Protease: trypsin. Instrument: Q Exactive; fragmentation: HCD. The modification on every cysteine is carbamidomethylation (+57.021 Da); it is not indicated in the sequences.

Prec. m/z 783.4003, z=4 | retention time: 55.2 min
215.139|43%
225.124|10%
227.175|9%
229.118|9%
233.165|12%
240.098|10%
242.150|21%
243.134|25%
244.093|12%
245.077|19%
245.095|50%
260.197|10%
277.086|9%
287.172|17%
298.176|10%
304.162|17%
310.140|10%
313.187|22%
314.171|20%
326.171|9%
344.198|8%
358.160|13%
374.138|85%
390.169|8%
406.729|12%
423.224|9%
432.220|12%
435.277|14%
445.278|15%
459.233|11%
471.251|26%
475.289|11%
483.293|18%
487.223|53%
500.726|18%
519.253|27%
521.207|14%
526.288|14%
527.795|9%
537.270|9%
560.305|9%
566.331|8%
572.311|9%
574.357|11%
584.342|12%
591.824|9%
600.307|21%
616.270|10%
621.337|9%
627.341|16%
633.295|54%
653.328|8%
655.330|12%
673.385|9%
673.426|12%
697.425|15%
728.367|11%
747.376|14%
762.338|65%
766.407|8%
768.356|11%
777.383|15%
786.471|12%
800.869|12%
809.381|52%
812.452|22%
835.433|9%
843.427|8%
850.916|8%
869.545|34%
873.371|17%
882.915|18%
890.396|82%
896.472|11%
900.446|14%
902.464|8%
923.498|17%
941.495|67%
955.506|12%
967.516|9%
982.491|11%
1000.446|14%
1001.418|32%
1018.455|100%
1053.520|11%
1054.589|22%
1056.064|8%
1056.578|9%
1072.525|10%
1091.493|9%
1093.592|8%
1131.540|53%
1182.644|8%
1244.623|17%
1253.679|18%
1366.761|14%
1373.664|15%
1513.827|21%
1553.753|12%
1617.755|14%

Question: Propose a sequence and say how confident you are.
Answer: TGKPVTLDELQAIFPM(ox)ELIQQENSQER
Reliability: 99%

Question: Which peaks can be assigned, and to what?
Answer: internal TL (215.139); internal EL-H2O (225.124); internal LI (227.175); internal LD (229.118); b5++ (242.150); internal EL (243.134); internal EN (244.093); internal DE (245.077); internal PM(ox) (245.095); internal M(ox)E (277.086); b3+ (287.172); internal PVT (298.176); y2+ (304.162); internal LQA (313.187); internal LDE (358.160); internal PM(ox)E (374.138); internal M(ox)EL (390.169); b8++ (406.729); y3+ (432.220); b9++ (471.251); b5+ (483.293); internal PM(ox)EL (487.223); y8-H2O++ (500.726); y4+ (519.253); internal FPM(ox)E (521.207); internal PVTLD (526.288); b10++ (527.795); b6-H2O+ (566.331); b6+ (584.342); b11++ (591.824); internal PM(ox)ELI (600.307); y5-NH3+ (616.270); b12++ (627.341); y5+ (633.295); internal PVTLDE (655.330); b7+ (697.425); internal PM(ox)ELIQ (728.367); y6+ (762.338); y13-CH4SO++ (777.383); y13-NH3++ (800.869); y13++ (809.381); b8+ (812.452); y14-CH4SO++ (850.916); y7-NH3+ (873.371); y14++ (882.915); y7+ (890.396); b9+ (941.495); y8-H2O+ (1000.446); y8+ (1018.455); y9+ (1131.540); b11+ (1182.644); y10+ (1244.623); b12+ (1253.679); b13+ (1366.761); y11+ (1373.664); b14+ (1513.827); y13-CH4SO+ (1553.753); y13+ (1617.755)